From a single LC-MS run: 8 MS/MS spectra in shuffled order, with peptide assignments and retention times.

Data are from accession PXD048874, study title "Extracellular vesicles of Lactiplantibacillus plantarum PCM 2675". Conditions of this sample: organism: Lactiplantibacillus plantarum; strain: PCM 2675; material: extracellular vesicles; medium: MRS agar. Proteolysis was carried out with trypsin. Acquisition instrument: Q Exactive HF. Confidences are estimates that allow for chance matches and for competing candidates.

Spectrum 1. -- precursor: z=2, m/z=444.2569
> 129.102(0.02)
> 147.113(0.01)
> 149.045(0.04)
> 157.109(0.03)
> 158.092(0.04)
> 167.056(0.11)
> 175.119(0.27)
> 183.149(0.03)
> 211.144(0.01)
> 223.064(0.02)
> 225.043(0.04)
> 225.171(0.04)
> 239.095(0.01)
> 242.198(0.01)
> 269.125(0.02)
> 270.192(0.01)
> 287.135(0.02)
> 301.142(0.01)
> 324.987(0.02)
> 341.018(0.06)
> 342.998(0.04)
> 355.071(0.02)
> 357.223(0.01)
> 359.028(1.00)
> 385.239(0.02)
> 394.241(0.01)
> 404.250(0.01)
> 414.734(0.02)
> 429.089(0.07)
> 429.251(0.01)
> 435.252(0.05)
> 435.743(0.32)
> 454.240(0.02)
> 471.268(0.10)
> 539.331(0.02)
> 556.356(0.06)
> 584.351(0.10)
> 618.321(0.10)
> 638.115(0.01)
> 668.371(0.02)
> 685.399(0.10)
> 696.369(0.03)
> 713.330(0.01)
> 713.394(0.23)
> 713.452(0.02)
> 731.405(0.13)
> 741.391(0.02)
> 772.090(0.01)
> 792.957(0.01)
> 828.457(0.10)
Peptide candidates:
1. RLSNLER | 99%
Ion assignments: 157.109 = y1-H2O | 158.092 = y1-NH3 | 175.119 = y1 | 242.198 = a2 | 270.192 = b2 | 287.135 = y2-NH3 | 357.223 = b3 | 435.252 = parent-H2O(2+) | 435.743 = parent-NH3(2+) | 454.240 = b4-NH3 | 471.268 = b4 | 556.356 = a5 | 584.351 = b5 | 618.321 = y5 | 685.399 = a6 | 696.369 = b6-NH3 | 713.394 = b6 | 731.405 = y6
RT (min): 27.0

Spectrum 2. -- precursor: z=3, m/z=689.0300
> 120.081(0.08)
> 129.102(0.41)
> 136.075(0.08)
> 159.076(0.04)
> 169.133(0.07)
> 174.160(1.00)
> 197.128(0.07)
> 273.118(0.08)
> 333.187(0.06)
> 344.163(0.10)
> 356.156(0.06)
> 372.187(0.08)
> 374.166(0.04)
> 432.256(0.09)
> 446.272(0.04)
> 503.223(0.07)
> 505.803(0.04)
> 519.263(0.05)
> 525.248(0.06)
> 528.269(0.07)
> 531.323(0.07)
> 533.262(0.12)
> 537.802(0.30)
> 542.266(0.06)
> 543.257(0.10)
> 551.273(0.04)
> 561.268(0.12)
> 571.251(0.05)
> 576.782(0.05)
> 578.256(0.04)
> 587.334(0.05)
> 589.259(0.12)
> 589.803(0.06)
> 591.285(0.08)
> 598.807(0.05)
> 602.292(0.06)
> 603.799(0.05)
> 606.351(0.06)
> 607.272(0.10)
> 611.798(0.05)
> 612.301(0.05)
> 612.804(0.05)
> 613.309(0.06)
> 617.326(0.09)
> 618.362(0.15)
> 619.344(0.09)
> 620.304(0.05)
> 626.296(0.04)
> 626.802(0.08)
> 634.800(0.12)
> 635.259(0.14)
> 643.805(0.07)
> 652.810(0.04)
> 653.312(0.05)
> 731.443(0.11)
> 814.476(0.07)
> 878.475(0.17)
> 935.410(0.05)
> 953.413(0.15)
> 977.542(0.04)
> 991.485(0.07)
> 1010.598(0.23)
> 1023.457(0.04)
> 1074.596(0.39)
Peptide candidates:
1. SANTFVSANVPVM(+15.99)LSVVGTR | 99%
Ion assignments: 120.081 = immonium F | 159.076 = b2 | 273.118 = b3 | 333.187 = y3 | 344.163 = internal PVM(+15.99) | 356.156 = b4-H2O | 372.187 = internal VSAN | 374.166 = b4 | 432.256 = y4 | 503.223 = b5-H2O | 505.803 = y10-CH4SO(2+) | 531.323 = y5 | 537.802 = y10(2+) | 587.334 = y11(2+) | 602.292 = b6-H2O | 618.362 = y6 | 620.304 = b6 | 731.443 = y7 | 814.476 = y8-CH4SO | 878.475 = y8 | 977.542 = y9 | 991.485 = b10 | 1010.598 = y10-CH4SO | 1074.596 = y10
RT (min): 65.8

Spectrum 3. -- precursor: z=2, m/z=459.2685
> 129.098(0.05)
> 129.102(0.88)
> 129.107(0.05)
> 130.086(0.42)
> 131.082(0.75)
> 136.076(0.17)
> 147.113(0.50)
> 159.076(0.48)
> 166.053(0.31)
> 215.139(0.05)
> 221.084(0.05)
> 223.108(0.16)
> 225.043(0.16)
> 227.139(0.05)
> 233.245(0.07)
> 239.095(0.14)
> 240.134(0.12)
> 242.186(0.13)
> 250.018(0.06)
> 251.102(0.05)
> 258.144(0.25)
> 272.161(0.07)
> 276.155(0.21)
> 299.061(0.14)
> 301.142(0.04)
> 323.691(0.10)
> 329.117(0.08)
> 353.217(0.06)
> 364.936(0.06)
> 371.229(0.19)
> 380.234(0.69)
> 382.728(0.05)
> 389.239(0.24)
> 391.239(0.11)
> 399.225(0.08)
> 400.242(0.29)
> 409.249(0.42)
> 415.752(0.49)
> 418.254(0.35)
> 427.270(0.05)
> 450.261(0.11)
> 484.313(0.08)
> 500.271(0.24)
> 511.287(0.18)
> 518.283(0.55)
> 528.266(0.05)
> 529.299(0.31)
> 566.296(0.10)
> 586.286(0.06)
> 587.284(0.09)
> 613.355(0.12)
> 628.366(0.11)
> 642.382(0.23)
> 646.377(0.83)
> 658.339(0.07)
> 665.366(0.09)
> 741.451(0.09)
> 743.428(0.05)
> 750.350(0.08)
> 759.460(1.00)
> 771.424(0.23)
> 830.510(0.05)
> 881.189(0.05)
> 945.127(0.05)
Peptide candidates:
1. SALKEIEK | 99%
Ion assignments: 129.102 = y1-H2O | 130.086 = y1-NH3 | 131.082 = a2 | 147.113 = y1 | 159.076 = b2 | 242.186 = internal LK | 258.144 = y2-H2O | 272.161 = b3 | 276.155 = y2 | 323.691 = y5(2+) | 371.229 = y3-H2O | 380.234 = y6(2+) | 389.239 = y3 | 415.752 = y7(2+) | 450.261 = parent-H2O(2+) | 484.313 = internal LKEI | 500.271 = y4-H2O | 511.287 = b5-H2O | 518.283 = y4 | 529.299 = b5 | 628.366 = y5-H2O | 642.382 = b6 | 646.377 = y5 | 741.451 = y6-H2O | 743.428 = a7 | 759.460 = y6 | 771.424 = b7
RT (min): 28.9

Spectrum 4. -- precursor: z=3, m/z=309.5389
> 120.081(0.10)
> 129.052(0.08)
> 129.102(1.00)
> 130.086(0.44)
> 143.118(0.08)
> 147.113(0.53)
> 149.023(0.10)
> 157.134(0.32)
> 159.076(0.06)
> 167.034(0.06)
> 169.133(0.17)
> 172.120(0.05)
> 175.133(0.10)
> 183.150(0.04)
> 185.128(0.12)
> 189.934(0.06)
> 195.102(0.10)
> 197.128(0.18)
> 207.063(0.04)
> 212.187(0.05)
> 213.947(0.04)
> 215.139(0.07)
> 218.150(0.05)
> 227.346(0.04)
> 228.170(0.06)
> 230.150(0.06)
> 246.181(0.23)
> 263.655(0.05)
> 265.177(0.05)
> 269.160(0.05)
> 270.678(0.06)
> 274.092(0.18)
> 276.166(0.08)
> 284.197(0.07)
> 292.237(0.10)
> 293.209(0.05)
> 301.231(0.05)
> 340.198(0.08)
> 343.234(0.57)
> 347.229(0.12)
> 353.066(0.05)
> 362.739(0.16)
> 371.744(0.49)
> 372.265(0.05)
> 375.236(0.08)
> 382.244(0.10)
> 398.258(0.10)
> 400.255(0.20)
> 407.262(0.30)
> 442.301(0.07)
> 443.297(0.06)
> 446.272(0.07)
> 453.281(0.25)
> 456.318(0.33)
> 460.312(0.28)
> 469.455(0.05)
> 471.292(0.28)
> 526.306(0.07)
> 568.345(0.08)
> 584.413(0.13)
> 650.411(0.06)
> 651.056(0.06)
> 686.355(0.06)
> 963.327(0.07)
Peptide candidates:
1. LAGTKLPVK | 99%
Ion assignments: 129.102 = y1-H2O | 130.086 = y1-NH3 | 147.113 = y1 | 157.134 = a2 | 159.076 = internal GT | 169.133 = internal PV-CO | 172.120 = y3(2+) | 185.128 = b2 | 197.128 = internal PV | 228.170 = y2-H2O | 230.150 = internal TK | 246.181 = y2 | 284.197 = y5-NH3(2+) | 343.234 = y3 | 362.739 = y7-H2O(2+) | 371.744 = y7(2+) | 398.258 = y8-H2O(2+) | 400.255 = internal GTKL | 407.262 = y8(2+) | 443.297 = a5 | 453.281 = b5-H2O | 456.318 = y4 | 471.292 = b5 | 584.413 = y5
RT (min): 32.6

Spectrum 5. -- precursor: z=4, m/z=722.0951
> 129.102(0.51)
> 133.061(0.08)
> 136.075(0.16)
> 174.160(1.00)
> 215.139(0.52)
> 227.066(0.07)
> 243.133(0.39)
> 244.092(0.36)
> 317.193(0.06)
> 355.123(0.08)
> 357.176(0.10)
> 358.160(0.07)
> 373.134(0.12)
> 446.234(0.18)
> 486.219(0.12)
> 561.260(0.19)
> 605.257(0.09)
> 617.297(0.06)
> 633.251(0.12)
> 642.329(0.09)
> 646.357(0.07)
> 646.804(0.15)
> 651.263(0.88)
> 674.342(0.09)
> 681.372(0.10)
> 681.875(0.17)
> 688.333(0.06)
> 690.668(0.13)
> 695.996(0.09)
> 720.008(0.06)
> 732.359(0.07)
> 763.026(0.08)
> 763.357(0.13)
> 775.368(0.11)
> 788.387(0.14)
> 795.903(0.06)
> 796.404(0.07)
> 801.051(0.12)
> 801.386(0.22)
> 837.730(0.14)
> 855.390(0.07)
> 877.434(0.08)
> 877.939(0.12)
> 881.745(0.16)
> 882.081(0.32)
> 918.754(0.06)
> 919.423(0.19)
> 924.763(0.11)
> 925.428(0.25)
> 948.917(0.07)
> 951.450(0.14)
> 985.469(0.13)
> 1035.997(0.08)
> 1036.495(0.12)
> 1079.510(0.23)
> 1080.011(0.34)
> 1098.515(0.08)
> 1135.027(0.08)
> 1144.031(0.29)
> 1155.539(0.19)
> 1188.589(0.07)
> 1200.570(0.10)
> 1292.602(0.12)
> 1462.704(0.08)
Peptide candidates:
1. IEDQLESTSEYKGIHGFYNLDEAAR | 99%
Ion assignments: 136.075 = immonium Y | 215.139 = a2 | 243.133 = b2 | 317.193 = y3 | 355.123 = internal EDQ-H2O | 357.176 = internal DQL | 358.160 = b3 | 373.134 = internal EDQ | 446.234 = y4 | 486.219 = b4 | 561.260 = y5 | 646.804 = y11(2+) | 674.342 = y6 | 720.008 = y19(3+) | 763.026 = y20(3+) | 763.357 = y20(3+) isotope | 788.387 = y7 | 795.903 = y14(2+) | 796.404 = y14(2+) isotope | 877.434 = y15(2+) | 877.939 = y15(2+) isotope | 881.745 = y23(3+) | 882.081 = y23(3+) isotope | 924.763 = y24(3+) | 951.450 = y8 | 985.469 = y17(2+) | 1035.997 = y18(2+) | 1036.495 = y18(2+) isotope | 1079.510 = y19(2+) | 1080.011 = y19(2+) isotope | 1098.515 = y9 | 1135.027 = y20-H2O(2+) | 1144.031 = y20(2+) | 1155.539 = y10 | 1200.570 = y21(2+) | 1292.602 = y11 | 1462.704 = y13
RT (min): 54.4

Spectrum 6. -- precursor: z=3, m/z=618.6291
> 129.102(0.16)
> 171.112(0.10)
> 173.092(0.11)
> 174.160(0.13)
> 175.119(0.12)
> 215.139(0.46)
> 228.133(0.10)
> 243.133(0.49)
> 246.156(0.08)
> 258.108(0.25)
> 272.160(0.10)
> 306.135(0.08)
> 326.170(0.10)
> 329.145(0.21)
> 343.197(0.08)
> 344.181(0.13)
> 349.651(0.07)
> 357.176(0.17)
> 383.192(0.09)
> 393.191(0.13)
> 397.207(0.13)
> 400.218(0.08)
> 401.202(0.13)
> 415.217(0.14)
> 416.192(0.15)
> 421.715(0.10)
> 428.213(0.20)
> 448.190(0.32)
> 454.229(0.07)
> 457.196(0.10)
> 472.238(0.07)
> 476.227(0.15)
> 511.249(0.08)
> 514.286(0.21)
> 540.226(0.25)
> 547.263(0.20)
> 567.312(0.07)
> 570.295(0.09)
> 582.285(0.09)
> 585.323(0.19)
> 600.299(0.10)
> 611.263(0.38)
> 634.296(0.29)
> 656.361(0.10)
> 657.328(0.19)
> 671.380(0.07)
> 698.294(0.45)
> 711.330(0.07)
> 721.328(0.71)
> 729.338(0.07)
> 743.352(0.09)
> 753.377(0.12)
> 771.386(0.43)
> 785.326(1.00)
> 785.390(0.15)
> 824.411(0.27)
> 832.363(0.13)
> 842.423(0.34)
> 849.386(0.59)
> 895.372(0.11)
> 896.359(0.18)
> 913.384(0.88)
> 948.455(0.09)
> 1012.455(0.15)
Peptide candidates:
1. IETAVAADAVQSSAM(+15.99)M(+15.99)AR | 99%
Ion assignments: 171.112 = internal AV | 173.092 = internal TA | 175.119 = y1 | 215.139 = a2 | 228.133 = internal VQ | 243.133 = b2 | 246.156 = y2 | 258.108 = internal AAD | 272.160 = internal TAV | 306.135 = y5(2+) | 326.170 = b3-H2O | 329.145 = internal AADA | 343.197 = internal TAVA | 344.181 = b3 | 349.651 = y6(2+) | 357.176 = internal VAAD | 393.191 = y3 | 397.207 = b4-H2O | 401.202 = internal ETAV | 415.217 = b4 | 448.190 = y8-H2O(2+) | 457.196 = y8(2+) | 476.227 = y4-CH4SO | 514.286 = b5 | 540.226 = y4 | 547.263 = y5-CH4SO | 567.312 = b6-H2O | 585.323 = b6 | 611.263 = y5 | 634.296 = y6-CH4SO | 656.361 = b7 | 698.294 = y6 | 711.330 = y14-H2O(2+) | 721.328 = y7-CH4SO | 753.377 = b8-H2O | 771.386 = b8 | 785.326 = y7 | 824.411 = b9-H2O | 842.423 = b9 | 849.386 = y8-CH4SO | 895.372 = y8-H2O | 896.359 = y8-NH3 | 913.384 = y8 | 948.455 = y9-CH4SO | 1012.455 = y9
RT (min): 48.1

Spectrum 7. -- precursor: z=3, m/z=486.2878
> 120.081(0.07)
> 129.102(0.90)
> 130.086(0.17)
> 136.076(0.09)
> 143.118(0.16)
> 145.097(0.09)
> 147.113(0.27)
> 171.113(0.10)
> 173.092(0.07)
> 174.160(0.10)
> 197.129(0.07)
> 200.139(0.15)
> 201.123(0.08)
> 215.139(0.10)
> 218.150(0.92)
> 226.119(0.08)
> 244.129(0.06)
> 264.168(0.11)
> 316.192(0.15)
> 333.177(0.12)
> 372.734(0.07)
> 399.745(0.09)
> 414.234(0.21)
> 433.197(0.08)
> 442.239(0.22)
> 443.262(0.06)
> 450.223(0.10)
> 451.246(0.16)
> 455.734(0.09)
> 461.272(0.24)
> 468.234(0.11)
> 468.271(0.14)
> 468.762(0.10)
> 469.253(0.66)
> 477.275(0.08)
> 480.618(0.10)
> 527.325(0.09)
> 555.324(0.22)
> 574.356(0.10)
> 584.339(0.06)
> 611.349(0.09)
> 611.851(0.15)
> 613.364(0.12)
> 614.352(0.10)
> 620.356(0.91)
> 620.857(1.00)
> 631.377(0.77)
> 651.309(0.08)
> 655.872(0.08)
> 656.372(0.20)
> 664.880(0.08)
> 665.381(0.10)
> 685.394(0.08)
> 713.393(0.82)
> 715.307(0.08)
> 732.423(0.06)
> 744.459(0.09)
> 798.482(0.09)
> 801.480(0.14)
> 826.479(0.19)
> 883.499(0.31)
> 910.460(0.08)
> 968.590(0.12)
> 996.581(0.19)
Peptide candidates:
1. AVRDITGLGLKDAK | 99%
Ion assignments: 129.102 = y1-H2O | 130.086 = y1-NH3 | 143.118 = a2 | 147.113 = y1 | 171.113 = b2 | 197.129 = internal IT-H2O | 200.139 = y2-H2O | 201.123 = y2-NH3 | 215.139 = internal IT | 218.150 = y2 | 244.129 = internal KD | 316.192 = y6(2+) | 333.177 = y3 | 372.734 = y7(2+) | 414.234 = internal GLKD | 442.239 = b4 | 443.262 = y4-H2O | 461.272 = y4 | 555.324 = b5 | 574.356 = y5 | 611.349 = b12-H2O(2+) | 613.364 = y6-H2O | 614.352 = y6-NH3 | 620.356 = b12(2+) | 620.857 = b12(2+) isotope | 631.377 = y6 | 655.872 = b13(2+) | 656.372 = b6 | 685.394 = a7 | 713.393 = b7 | 744.459 = y7 | 798.482 = a8 | 801.480 = y8 | 826.479 = b8 | 883.499 = b9 | 968.590 = a10 | 996.581 = b10
RT (min): 38.9

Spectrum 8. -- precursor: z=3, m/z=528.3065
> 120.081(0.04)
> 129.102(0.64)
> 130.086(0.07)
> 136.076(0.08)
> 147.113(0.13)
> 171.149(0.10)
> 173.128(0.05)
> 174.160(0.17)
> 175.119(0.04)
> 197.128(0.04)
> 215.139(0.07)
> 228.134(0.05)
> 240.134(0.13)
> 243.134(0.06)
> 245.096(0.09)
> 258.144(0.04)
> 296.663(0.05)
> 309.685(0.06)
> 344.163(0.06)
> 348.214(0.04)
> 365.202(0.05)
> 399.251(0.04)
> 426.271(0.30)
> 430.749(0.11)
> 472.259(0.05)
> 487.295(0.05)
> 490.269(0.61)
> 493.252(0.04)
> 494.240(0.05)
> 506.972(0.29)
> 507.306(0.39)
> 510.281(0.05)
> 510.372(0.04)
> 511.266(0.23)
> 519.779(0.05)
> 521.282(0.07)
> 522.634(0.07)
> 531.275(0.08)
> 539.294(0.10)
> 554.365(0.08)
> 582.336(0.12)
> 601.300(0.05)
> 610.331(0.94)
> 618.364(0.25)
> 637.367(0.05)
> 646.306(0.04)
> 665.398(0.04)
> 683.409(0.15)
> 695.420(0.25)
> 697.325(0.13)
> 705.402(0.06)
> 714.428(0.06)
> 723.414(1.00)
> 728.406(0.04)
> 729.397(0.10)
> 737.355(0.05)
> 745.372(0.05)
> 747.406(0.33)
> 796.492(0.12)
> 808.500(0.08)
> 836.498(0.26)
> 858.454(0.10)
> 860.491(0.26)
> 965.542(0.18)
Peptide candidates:
1. (-17.03)-QLRGTAIIEKPM(+15.99)VK | 99%
Ion assignments: 129.102 = y1-H2O | 130.086 = y1-NH3 | 147.113 = y1 | 197.128 = a2 | 215.139 = internal IE-CO | 240.134 = internal EK-H2O | 243.134 = internal IE | 245.096 = internal PM(+15.99) | 258.144 = internal EK | 296.663 = b6-H2O(2+) | 309.685 = y5(2+) | 344.163 = internal PM(+15.99)V | 365.202 = y6-H2O(2+) | 426.271 = y4-CH4SO | 430.749 = y7(2+) | 472.259 = y4-H2O | 487.295 = y8(2+) | 490.269 = y4 | 506.972 = parent-CH4SO(3+) | 507.306 = parent-CH4SO(3+) isotope | 521.282 = b5-H2O | 522.634 = parent-NH3(3+) | 539.294 = b5 | 554.365 = y5-CH4SO | 582.336 = a6 | 610.331 = b6 | 618.364 = y5 | 683.409 = y6-CH4SO | 695.420 = a7 | 705.402 = b7-H2O | 723.414 = b7 | 729.397 = y6-H2O | 747.406 = y6 | 796.492 = y7-CH4SO | 808.500 = a8 | 836.498 = b8 | 860.491 = y7 | 965.542 = b9
RT (min): 43.1